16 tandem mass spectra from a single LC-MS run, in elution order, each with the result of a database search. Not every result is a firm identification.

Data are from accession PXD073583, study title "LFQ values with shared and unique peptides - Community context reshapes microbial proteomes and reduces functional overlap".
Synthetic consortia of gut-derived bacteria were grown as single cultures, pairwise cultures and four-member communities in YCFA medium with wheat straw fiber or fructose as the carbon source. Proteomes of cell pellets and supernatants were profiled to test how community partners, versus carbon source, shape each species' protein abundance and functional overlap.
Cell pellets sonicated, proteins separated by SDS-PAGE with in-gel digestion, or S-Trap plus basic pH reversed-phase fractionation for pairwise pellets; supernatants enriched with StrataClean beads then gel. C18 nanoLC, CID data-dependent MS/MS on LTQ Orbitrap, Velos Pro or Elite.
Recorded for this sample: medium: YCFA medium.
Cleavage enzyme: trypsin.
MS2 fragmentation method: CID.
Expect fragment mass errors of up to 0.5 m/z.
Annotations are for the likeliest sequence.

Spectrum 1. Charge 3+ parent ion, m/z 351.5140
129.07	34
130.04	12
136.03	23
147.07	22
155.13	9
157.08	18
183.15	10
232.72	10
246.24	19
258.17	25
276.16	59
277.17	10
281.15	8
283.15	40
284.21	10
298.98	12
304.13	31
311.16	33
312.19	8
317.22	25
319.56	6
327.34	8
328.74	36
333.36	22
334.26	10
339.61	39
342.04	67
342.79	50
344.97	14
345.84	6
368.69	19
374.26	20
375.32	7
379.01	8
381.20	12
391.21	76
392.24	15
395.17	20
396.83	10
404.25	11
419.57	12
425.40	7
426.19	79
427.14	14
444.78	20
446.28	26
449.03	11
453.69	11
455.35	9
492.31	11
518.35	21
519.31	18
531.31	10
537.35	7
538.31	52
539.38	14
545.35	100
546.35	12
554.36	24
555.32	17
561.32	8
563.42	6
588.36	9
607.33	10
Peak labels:
* 147.07 = y1 +K
* 246.24 = y2 +V
* 446.28 = y4 +EA
* 561.32 = y5 +D
* 281.15 = y5++
* 492.31 = b4
* 607.33 = b5 +D
* 304.13 = b5++
* 368.69 = b6++ +E
* 404.25 = b7++ +A
* 129.07 = y1-H2O
* 317.22 = y3 or a3
* 453.69 = b8++ or y8-H2O++
Potential peptides:
- KTDFDEAVK - near certain, 99%

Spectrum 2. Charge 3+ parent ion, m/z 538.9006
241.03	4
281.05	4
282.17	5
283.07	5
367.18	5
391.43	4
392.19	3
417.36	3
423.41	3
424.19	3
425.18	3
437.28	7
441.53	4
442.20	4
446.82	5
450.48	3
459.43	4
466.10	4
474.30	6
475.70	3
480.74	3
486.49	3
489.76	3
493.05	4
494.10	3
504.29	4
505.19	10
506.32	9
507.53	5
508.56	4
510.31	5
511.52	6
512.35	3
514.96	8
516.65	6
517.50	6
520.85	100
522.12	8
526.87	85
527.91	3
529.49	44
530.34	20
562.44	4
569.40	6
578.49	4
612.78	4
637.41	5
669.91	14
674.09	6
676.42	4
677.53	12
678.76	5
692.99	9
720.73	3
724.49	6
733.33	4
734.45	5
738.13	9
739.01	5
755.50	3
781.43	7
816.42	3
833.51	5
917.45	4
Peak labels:
* 474.30 = y4
* 637.41 = y5 +Y
* 724.49 = y6 +S
* 781.43 = y7 +G
* 733.33 = b8
* 669.91 = y14-H2O++
Potential peptides:
- EEGGSSDATGSYDAIR - very likely, 90%

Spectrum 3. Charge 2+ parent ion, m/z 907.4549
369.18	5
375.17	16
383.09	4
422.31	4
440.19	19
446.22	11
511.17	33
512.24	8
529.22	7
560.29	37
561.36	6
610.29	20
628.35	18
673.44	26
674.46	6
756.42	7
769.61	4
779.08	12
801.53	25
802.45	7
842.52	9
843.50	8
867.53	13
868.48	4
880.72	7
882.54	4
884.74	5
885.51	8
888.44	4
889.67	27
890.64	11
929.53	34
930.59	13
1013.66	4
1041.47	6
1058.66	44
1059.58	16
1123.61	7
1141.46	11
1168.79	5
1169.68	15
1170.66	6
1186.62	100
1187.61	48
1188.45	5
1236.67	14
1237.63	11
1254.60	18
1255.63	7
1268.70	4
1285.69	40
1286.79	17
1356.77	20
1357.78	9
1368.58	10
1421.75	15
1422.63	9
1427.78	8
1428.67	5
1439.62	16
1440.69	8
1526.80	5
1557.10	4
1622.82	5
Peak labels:
* 375.17 = y3 +SIR
* 446.22 = y4 +A
* 560.29 = y5 +N
* 673.44 = y6 +L
* 801.53 = y7 +Q
* 929.53 = y8 +Q
* 1058.66 = y9 +E
* 1186.62 = y10 +Q
* 1285.69 = y11 +V
* 1356.77 = y12 +A
* 1427.78 = y13 +A
* 779.08 = y14++ +E
* 529.22 = b5
* 628.35 = b6 +V
* 756.42 = b7 +Q
* 885.51 = b8 +E
* 1013.66 = b9 +Q
* 1141.46 = b10 +Q
* 1254.60 = b11 +L
* 1368.58 = b12 +N
* 1439.62 = b13 +A
* 1526.80 = b14 +S
* 1041.47 = y9-NH3
* 1169.68 = y10-NH3
* 1268.70 = y11-NH3
* 369.18 = b3-H2O
* 440.19 = b4-H2O
* 511.17 = b5-H2O
* 610.29 = b6-H2O
* 1123.61 = b10-H2O
* 1236.67 = b11-H2O
* 1421.75 = b13-H2O
* 1622.82 = b15-NH3
* 561.36 = y5 isotope
* 674.46 = y6 isotope
* 802.45 = y7 isotope
* 930.59 = y8 isotope
* 1059.58 = y9 isotope
* 1170.66 = y10-NH3 isotope
* 1187.61 = y10 isotope
* 1255.63 = b11 isotope
* 1286.79 = y11 isotope
* 1357.78 = y12 isotope
* 1428.67 = y13 isotope
* 1440.69 = b13 isotope
Potential peptides:
- EQEAAVQEQQLNASIR - near certain, 99%

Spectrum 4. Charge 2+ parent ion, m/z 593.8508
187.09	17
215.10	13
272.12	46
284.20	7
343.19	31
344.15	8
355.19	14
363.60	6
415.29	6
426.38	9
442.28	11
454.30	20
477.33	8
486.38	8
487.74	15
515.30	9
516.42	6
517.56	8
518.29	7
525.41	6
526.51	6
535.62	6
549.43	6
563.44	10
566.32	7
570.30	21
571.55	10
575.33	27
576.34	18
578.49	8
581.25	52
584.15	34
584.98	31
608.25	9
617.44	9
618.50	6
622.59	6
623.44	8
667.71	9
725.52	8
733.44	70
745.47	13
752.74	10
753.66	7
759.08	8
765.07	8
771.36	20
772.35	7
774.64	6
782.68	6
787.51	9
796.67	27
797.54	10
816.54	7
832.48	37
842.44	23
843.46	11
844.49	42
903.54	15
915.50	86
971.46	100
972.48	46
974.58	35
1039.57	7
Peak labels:
* 272.12 = y2 +PR
* 343.19 = y3 +A
* 442.28 = y4 +V
* 570.30 = y5 +Q
* 733.44 = y6 +Y
* 832.48 = y7 +V
* 903.54 = y8 +A
* 974.58 = y9 +A
* 487.74 = y9++
* 284.20 = b3 +LVA
* 355.19 = b4 +A
* 454.30 = b5 +V
* 617.44 = b6 +Y
* 745.47 = b7 +Q
* 844.49 = b8 +V
* 915.50 = b9 +A
* 816.54 = a8
Potential peptides:
- LVAAVYQVAPR - near certain, 99%

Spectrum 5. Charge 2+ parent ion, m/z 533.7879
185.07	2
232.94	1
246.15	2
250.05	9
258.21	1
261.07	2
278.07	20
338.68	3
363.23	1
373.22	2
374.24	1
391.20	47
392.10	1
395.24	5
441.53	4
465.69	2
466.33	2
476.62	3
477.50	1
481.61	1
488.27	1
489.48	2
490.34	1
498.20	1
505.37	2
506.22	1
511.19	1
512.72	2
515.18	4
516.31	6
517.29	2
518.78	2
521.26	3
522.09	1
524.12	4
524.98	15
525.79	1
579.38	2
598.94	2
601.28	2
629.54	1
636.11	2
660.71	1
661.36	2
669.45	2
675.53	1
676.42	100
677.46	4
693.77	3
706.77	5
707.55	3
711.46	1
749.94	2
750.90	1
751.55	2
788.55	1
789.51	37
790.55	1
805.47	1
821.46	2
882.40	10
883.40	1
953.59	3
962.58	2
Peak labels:
* 466.33 = y4
* 676.42 = y6 +PL
* 338.68 = y6++
* 789.51 = y7 +L
* 395.24 = y7++
* 278.07 = b2 +NY
* 391.20 = b3 +L
* 373.22 = b3-H2O
* 250.05 = a2
* 524.98 = precursor-H2O++
* 392.10 = b3 isotope
* 677.46 = y6 isotope
* 790.55 = y7 isotope
Potential peptides:
- NYLPLGYAR - near certain, 99%

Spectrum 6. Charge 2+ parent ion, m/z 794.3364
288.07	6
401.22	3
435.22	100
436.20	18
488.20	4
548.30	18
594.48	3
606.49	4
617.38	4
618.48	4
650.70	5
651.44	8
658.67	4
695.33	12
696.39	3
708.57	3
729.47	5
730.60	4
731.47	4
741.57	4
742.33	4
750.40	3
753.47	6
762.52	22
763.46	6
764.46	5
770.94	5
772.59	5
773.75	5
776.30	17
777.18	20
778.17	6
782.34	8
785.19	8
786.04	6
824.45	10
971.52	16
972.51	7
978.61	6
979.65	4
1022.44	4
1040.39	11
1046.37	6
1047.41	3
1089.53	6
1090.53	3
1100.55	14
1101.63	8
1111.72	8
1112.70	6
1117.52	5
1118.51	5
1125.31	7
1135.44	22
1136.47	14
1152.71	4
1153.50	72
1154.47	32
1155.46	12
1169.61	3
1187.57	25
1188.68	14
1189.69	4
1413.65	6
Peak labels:
* 435.22 = y3 +PYR
* 548.30 = y4 +I
* 695.33 = y5 +M(ox)
* 824.45 = y6 +E
* 971.52 = y7 +M(ox)
* 1100.55 = y8 +E
* 1187.57 = y9 +S
* 594.48 = y9++
* 288.07 = b3 +DGD
* 401.22 = b4 +L
* 488.20 = b5 +S
* 617.38 = b6 +E
* 1040.39 = b9 +M(ox)EM(ox)
* 1153.50 = b10 +I
* 1413.65 = b12 +PY
* 1169.61 = y9-H2O
* 1022.44 = b9-H2O
* 1135.44 = b10-H2O
* 436.20 = y3 isotope
* 696.39 = y5 isotope
* 972.51 = y7 isotope
* 1101.63 = y8 isotope
* 1136.47 = b10-H2O isotope
* 1154.47 = b10 isotope
* 1188.68 = y9 isotope
Potential peptides:
- DGDLSEM(ox)EM(ox)IPYR - near certain, 99%

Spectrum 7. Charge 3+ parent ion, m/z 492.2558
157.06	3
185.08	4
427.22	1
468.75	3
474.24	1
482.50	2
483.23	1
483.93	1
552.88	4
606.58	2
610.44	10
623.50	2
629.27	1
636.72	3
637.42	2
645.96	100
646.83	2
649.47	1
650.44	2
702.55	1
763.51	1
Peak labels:
* 552.88 = y10++
* 610.44 = y11++ +D
* 645.96 = y12++ +A
* 468.75 = y13+++ +L
* 185.08 = b2 +AL
* 636.72 = y12-H2O++
* 157.06 = a2
Potential peptides:
- ALADGTLHVFDTSK - very likely, 90%

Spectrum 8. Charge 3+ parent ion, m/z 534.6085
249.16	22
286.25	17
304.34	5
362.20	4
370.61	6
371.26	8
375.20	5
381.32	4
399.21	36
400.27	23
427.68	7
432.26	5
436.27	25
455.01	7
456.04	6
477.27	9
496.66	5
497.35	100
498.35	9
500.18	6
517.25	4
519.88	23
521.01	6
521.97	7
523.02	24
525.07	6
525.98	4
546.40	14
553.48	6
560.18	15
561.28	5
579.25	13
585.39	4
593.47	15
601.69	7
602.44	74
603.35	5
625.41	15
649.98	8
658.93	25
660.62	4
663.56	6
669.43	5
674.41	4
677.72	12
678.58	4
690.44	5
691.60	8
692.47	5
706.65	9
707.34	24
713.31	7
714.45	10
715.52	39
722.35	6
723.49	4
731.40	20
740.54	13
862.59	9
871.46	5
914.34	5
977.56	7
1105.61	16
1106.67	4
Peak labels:
* 400.27 = y4
* 497.35 = y5 +P
* 249.16 = y5++
* 625.41 = y6 +Q
* 740.54 = y7 +D
* 871.46 = y8 +M
* 436.27 = y8++
* 602.44 = y11++ +FGQ
* 658.93 = y12++ +I
* 715.52 = y13++ +L
* 286.25 = b3 +TAL
* 399.21 = b4 +I
* 546.40 = b5 +F
* 731.40 = b7 +GQ
* 862.59 = b8 +M
* 977.56 = b9 +D
* 1105.61 = b10 +Q
* 553.48 = b10++
* 519.88 = y10-H2O++
* 706.65 = y13-H2O++
* 381.32 = b4-H2O
* 585.39 = b6-H2O
* 714.45 = b14++ or b7-NH3
* 498.35 = y5 isotope
* 1106.67 = b10 isotope
Potential peptides:
- TALIFGQMDQPPGAR - near certain, 99%

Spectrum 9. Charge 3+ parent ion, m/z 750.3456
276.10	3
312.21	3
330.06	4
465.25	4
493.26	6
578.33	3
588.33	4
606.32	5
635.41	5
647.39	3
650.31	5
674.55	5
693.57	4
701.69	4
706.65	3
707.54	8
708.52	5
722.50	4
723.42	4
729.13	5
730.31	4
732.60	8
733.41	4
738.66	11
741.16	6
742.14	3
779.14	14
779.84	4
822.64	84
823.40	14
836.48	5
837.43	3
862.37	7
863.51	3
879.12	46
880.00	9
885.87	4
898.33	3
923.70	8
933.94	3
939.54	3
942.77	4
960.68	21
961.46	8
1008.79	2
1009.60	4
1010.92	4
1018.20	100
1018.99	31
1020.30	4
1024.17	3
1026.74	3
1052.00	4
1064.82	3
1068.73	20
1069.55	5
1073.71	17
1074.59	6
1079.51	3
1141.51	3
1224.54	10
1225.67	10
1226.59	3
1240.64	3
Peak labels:
* 276.10 = y2 +KE
* 650.31 = y11++
* 779.14 = y14++ +AAD
* 822.64 = y15++ +S
* 879.12 = y16++ +I
* 960.68 = y17++ +Y
* 1018.20 = y18++ +D
* 1068.73 = y19++ +T
* 330.06 = b3 +LTD
* 493.26 = b4 +Y
* 606.32 = b5 +I
* 1224.54 = y10-H2O
* 312.21 = b3-H2O
* 588.33 = b5-H2O
Potential peptides:
- LTDYISAADGSMYLDKNDKE - near certain, 99%

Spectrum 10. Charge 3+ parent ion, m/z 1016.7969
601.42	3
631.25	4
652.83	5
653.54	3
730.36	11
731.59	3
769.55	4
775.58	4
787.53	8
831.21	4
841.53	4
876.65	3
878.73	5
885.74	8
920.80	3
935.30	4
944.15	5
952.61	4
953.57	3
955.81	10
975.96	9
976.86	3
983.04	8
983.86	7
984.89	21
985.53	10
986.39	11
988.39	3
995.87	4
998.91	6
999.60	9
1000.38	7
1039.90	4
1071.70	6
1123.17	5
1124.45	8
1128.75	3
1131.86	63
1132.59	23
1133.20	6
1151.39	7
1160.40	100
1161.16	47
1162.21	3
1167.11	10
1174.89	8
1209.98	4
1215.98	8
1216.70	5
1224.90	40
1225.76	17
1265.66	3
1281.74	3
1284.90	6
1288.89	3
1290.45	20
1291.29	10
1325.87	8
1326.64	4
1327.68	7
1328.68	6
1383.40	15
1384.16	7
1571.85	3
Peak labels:
* 1071.70 = y11
* 775.58 = y15++
* 983.04 = y19++
* 1131.86 = y22++ +PSI
* 1160.40 = y23++ +G
* 1224.90 = y24++ +E
* 1290.45 = y25++ +M
* 1325.87 = y26++ +A
* 1383.40 = y27++ +D
* 955.81 = y28+++ +V
* 601.42 = b6
* 730.36 = b7 +E
* 787.53 = b8 +G
* 1132.59 = b23++
* 1215.98 = y24-H2O++ or y24-NH3++
Potential peptides:
- ALVDAMEGPSINSTITM(ox)DDGGATDHVAESK - very likely, 90%

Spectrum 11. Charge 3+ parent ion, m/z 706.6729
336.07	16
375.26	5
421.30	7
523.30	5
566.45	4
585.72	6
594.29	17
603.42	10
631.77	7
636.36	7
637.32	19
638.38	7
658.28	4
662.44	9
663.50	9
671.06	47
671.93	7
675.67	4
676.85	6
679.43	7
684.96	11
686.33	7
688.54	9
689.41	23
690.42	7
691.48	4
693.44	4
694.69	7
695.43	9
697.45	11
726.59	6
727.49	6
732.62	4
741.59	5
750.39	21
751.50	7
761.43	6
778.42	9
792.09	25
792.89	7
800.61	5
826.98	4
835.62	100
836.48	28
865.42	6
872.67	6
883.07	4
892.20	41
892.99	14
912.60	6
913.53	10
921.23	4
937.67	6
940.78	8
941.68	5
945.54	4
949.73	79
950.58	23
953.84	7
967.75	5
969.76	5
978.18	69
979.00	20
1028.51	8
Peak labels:
* 375.26 = y3 +IDK
* 637.32 = y5 +FD
* 750.39 = y6 +I
* 913.53 = y7 +Y
* 1028.51 = y8 +D
* 671.06 = y11++ +PSK
* 792.09 = y13++ +NQ
* 835.62 = y14++ +S
* 892.20 = y15++ +L
* 949.73 = y16++ +D
* 978.18 = y17++ +G
* 336.07 = b3 +YGD
* 778.42 = b7
* 603.42 = b11++
* 684.96 = b12++ +Y
* 594.29 = b11-H2O++
* 638.38 = y5 isotope
* 751.50 = y6 isotope
Potential peptides:
- YGDLSNQPSKDYIFDIDK - near certain, 99%

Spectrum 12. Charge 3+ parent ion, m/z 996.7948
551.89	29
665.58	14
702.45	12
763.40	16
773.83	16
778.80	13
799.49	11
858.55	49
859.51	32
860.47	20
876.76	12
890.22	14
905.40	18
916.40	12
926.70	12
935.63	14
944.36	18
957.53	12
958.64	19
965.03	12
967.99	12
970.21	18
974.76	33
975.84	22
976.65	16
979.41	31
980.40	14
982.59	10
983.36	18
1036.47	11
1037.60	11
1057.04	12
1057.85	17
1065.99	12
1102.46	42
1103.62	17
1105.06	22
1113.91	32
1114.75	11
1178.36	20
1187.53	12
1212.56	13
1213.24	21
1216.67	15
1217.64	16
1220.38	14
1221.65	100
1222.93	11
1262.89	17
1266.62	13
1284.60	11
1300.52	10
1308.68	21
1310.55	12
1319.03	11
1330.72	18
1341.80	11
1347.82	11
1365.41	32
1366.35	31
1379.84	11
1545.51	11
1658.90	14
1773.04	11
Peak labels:
* 1102.46 = y9
* 551.89 = y9++
* 1216.67 = y10 +N
* 1330.72 = y11 +N
* 778.80 = y13++ +LL
* 974.76 = y16++ +YNN
* 1545.51 = b13
* 773.83 = b13++
* 1658.90 = b14 +L
* 944.36 = b16++ +NN
* 1057.04 = b18++ +PE
* 858.55 = y7-H2O
* 1300.52 = b11-H2O
* 763.40 = y6 or b7
* 1113.91 = y18++ or b19++
* 859.51 = y7-H2O isotope
* 1103.62 = y9 isotope
Potential peptides:
- TMDTVSQYDYNNLLNNPELM(ox)NQLNK - very likely, 90%

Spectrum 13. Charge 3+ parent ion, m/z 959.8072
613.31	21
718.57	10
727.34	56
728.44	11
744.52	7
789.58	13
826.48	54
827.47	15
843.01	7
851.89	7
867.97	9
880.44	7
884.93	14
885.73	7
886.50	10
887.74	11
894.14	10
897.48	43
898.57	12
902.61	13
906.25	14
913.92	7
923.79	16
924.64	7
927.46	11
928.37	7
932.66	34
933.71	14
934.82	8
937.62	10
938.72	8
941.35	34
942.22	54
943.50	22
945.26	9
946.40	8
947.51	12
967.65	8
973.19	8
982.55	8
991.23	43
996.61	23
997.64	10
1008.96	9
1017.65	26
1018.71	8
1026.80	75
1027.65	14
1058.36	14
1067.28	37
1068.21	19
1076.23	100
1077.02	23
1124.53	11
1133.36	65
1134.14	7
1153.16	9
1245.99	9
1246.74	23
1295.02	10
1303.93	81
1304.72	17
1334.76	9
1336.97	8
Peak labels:
* 613.31 = y5
* 727.34 = y6 +N
* 826.48 = y7 +V
* 897.48 = y8 +A
* 996.61 = y9 +V
* 906.25 = b16++
* 941.35 = b17++ +A
* 991.23 = b18++ +V
* 1026.80 = b19++ +A
* 1076.23 = b20++ +V
* 1133.36 = b21++ +N
* 1303.93 = b24++ +PED
* 880.44 = y8-NH3
* 932.66 = b17-H2O++
* 1017.65 = b19-H2O++
* 1067.28 = b20-H2O++
* 728.44 = y6 isotope
* 827.47 = y7 isotope
* 898.57 = y8 isotope
* 997.64 = y9 isotope
Potential peptides:
- FLEFATTRPETMLGDTAVAVNPEDPR - very likely, 90%

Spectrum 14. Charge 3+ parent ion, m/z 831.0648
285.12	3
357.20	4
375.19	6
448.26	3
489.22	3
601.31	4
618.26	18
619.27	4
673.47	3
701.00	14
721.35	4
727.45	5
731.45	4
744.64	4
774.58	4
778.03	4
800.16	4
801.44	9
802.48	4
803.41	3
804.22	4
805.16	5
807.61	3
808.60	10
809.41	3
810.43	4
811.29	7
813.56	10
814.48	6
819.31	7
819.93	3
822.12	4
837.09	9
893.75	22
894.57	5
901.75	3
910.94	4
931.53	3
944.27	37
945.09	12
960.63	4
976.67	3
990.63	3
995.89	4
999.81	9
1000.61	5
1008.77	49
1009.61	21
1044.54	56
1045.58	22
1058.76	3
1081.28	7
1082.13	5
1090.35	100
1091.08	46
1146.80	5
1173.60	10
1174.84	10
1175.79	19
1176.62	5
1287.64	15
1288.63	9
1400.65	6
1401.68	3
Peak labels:
* 744.64 = y12++
* 808.60 = y13++ +Q
* 837.09 = y14++ +G
* 893.75 = y15++ +I
* 944.27 = y16++ +T
* 1008.77 = y17++ +E
* 1090.35 = y18++ +Y
* 1146.80 = y19++ +L
* 819.31 = b8
* 801.44 = b8-H2O
* 999.81 = y17-H2O++ or y17-NH3++
* 802.48 = b8-H2O isotope
Potential peptides:
- AAGLYETIGQEM(ox)DDAYMVELKK - likely, 65%
- AAGLYETIGQEMDDAYM(ox)VELKK - long shot, 25%

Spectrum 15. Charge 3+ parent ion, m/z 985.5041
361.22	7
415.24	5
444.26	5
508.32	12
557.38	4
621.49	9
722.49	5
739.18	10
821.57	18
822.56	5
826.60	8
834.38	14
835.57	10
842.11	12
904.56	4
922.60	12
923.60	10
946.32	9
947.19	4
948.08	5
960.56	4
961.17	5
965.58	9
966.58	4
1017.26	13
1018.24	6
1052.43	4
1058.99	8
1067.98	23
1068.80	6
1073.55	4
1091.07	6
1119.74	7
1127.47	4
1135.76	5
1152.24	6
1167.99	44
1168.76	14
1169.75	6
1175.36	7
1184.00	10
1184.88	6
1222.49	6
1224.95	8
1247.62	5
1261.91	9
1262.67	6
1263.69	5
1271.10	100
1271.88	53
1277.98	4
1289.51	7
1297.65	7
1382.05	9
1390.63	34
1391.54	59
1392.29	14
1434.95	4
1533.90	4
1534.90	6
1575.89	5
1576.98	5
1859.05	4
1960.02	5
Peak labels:
* 361.22 = y3 +GER
* 508.32 = y4 +M(ox)
* 621.49 = y5 +L
* 834.38 = y7 +NV
* 965.58 = y8 +M
* 1135.76 = y10 +AV
* 1017.26 = y19++
* 1067.98 = y20++ +T
* 1222.49 = y23++ +PLV
* 1271.10 = y24++ +P
* 415.24 = b4
* 722.49 = b7 +PPL
* 821.57 = b8 +V
* 922.60 = b9 +T
* 1434.95 = b14
* 1533.90 = b15 +V
* 946.32 = b19++
* 1167.99 = b23++
* 1390.63 = b27++
* 1261.91 = y24-H2O++
* 904.56 = b9-H2O
* 1382.05 = b27-H2O++
* 1058.99 = y20-H2O++ or y20-NH3++
* 822.56 = b8 isotope
* 966.58 = y8 isotope
Potential peptides:
- DLGEPPLVTPSSQIVGTQAVMNVLM(ox)GER - near certain, 99%

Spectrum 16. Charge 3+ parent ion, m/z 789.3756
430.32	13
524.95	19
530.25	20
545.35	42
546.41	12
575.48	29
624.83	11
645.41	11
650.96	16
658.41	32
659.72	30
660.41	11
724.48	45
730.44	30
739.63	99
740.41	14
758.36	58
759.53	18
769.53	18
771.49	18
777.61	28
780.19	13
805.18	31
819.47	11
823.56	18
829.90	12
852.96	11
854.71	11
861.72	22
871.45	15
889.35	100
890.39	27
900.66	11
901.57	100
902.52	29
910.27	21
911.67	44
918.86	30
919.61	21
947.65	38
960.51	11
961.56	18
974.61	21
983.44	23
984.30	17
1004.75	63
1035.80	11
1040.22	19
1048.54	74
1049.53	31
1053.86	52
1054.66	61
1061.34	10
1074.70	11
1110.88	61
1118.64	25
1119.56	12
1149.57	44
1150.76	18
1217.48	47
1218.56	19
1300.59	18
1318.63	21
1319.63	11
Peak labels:
* 430.32 = y4
* 545.35 = y5 +D
* 658.41 = y6 +I
* 901.57 = y8 +DQ
* 1048.54 = y9 +F
* 524.95 = y9++
* 1149.57 = y10 +T
* 575.48 = y10++
* 624.83 = y11++ +V
* 739.63 = y14++ +GGD
* 805.18 = y15++ +M
* 861.72 = y16++ +L
* 918.86 = y17++ +D
* 983.44 = y18++ +E
* 1040.22 = y19++ +L
* 530.25 = b5
* 758.36 = b7 +DL
* 889.35 = b8 +M
* 1217.48 = b12
* 1318.63 = b13 +T
* 659.72 = b13++
* 911.67 = b17++
* 1004.75 = b19++ +DA
* 1053.86 = b20++ +V
* 1110.88 = b21++ +L
* 650.96 = b13-H2O++
* 724.48 = b14-H2O++
* 546.41 = y5 isotope
* 759.53 = b7 isotope
* 890.39 = b8 isotope
* 902.52 = y8 isotope
* 1049.53 = y9 isotope
* 1150.76 = y10 isotope
* 1218.56 = b12 isotope
* 1319.63 = b13 isotope
Potential peptides:
- DGDLEDLMGGDVTFDQIDAVLK - near certain, 99%